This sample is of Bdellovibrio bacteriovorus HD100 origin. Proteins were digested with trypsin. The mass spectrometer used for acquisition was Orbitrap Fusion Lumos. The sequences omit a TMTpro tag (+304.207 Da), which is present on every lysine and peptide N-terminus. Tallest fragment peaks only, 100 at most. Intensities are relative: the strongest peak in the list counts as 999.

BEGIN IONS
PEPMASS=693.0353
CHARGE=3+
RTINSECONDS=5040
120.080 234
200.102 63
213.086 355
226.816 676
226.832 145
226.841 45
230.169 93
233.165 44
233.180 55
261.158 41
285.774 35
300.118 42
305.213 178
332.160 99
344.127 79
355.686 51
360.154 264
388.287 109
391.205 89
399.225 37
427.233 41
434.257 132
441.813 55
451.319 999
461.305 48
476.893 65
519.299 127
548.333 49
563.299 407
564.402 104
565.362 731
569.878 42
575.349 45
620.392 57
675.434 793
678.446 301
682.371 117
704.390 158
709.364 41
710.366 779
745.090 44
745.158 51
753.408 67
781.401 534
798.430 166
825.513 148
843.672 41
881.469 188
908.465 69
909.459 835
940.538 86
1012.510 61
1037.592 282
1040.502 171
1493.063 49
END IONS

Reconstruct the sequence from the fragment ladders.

Converting the precursor at m/z 693.0353 (3+) to neutral mass gives 2076.084 Da.

For the y series, read from the C-terminus and start from water plus a proton (19.018):
y1 451.319: +432.301 = K(+304.21)
y2 565.362: +114.043 = N
y3 678.446: +113.084 = L/I
y4 825.513: +147.067 = F
y5 940.538: +115.025 = D
y6 1037.592: +97.054 = P
Going from the last y ion to the whole peptide (MH+): 1039.50 = a stretch that the mass alone does not identify

Take a proton (1.007) as the start and read the b series from the N-terminus:
b1 434.257: +433.250 = E with the terminal +304.21
b2 563.299: +129.042 = E
b3 710.366: +147.067 = F
b4 781.401: +71.035 = A
b5 909.459: +128.058 = Q
b6 1040.502: +131.043 = M

This spectrum was matched to EEFAQMPDFLNK, which has a computed mass of 2076.085 Da. Note that the steps do not separate L from I.

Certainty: 99%
Identified fragments: y1 = 451.319 | y2 = 565.362 | y3 = 678.446 | y4 = 825.513 | y5 = 940.538 | y6 = 1037.592 | y6++ = 519.299 | b1 = 434.257 | b2 = 563.299 | b3 = 710.366 | b4 = 781.401 | b5 = 909.459 | b6 = 1040.502 | y2-NH3 = 548.333 | a3 = 682.371 | a4 = 753.408 | a5 = 881.469 | a6 = 1012.510 | int. AQ = 200.102 | int. PD = 213.086 | int. FL-CO = 233.165 | int. FL = 261.158 | int. MPD = 344.127 | int. PDF = 360.154 | immonium F = 120.080 | tag ion = 305.213